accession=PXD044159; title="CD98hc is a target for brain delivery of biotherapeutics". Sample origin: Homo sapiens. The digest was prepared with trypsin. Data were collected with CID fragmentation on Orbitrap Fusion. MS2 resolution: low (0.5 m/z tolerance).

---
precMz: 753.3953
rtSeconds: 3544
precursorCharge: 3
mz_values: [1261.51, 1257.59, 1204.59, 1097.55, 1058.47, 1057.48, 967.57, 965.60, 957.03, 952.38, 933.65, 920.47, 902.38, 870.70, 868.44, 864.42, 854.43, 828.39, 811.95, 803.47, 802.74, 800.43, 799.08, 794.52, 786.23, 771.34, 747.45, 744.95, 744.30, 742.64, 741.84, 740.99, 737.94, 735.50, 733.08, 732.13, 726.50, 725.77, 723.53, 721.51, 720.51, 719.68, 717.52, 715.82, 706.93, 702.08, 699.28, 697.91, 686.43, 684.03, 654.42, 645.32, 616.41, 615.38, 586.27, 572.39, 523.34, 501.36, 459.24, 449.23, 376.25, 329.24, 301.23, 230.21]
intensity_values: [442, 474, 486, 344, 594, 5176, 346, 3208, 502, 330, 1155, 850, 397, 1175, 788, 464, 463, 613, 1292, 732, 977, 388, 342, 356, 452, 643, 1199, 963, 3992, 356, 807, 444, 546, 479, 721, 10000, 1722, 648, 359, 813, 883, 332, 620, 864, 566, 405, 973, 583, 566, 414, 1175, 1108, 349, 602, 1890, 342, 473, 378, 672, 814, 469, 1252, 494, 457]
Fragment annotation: 376.25 y1 +K(tmt); 523.34 y2 +M(ox); 864.42 y5 +NNI; 715.82 y10^2; 965.60 y15^2; 329.24 b1 +(tmt)-V; 654.42 b4 +PLD; 828.39 b6 +SS; 1097.55 b9 +PAT; 1257.59 b10 +C(cam); 697.91 b11^2 +H; 811.95 b13^2 +NN; 868.44 b14^2 +I; 723.53 b5-H2O; 301.23 a1; 802.74 y12^2 or b13-H2O^2; 747.45 precursor-H2O^3
Putative peptide: (tmt)-VPLDSSPATC(cam)HNNIM(ox)K(tmt) - 99%
Chemical formula: C90[13C]8H162N24[15N]2O30S2
Calculated mass: 2257.1601 Da
Error: +1.8 ppm
Cleavages seen: 9 of 15
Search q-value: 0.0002
Taxon: Homo sapiens